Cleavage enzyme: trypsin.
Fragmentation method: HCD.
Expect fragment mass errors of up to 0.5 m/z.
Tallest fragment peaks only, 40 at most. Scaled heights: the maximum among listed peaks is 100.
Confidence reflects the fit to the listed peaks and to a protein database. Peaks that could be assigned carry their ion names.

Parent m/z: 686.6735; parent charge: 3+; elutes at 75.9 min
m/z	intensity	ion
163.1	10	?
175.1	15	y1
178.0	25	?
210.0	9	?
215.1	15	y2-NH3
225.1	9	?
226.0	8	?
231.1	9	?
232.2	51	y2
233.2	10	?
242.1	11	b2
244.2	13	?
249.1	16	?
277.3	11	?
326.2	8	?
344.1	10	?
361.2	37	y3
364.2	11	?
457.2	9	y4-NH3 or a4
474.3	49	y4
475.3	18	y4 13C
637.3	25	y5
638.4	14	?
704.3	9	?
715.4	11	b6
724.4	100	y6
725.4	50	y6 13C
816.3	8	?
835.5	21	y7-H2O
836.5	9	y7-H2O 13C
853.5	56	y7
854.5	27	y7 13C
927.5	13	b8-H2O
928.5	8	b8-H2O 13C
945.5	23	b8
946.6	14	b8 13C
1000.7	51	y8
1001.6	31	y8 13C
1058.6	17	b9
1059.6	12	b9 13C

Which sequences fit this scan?
LQDKTETELFESYIEGR (0.99)

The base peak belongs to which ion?
Assignment for m/z 724.4: y6, i.e. the last 6 residues (SYIEGR), charge 1+.